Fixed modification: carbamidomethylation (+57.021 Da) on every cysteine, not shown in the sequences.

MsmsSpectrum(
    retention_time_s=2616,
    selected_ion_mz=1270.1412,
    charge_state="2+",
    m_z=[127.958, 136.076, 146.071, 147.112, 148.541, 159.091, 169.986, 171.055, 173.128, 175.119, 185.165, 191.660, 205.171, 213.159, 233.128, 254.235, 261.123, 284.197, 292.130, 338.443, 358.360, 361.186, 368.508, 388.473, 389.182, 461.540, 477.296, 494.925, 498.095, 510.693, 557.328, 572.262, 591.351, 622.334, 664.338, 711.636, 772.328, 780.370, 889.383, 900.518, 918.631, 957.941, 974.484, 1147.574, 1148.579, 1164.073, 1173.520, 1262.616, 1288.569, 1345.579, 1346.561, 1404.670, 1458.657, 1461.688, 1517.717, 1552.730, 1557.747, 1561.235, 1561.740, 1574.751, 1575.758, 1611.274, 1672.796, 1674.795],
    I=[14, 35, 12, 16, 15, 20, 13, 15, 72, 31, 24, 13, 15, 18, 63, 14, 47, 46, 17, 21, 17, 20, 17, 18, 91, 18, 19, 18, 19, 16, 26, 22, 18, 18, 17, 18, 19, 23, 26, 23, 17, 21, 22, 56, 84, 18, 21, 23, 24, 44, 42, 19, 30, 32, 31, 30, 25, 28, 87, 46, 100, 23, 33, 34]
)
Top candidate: IVAINGEAVTLLGDGNLSTEHCQK
Probability correct: 90%
Also possible: none close
PTMs: only the fixed ones
Molecular formula: C107H179N31O38S
Calculated monoisotopic mass: 2538.2748 Da
Explained intensity: 17%
Cleavages seen: 10 of 23
Taxon: Prevotella intermedia
Neutral mass: 2538.268 Da
Order not fixed by the main ion series: I1-V2, I4-V9, T10-L11, G15-L17, S18-E20, H21-Q23
Matched peaks: y1 = 147.112, y4 = 572.262, y7 = 889.383, y10 = 1173.520, y11 = 1288.569, y12 = 1345.579, y13 = 1458.657, y15 = 1672.796, y22(2+) = 1164.073, b2 = 213.159, b3 = 284.197, a2 = 185.165

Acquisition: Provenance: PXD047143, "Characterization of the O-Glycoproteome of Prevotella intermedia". Species of origin: Prevotella intermedia ATCC 25611 = DSM 20706. Experimental condition: strain: ATCC 25611. The sample was digested using trypsin. Data acquired on Orbitrap Fusion Lumos.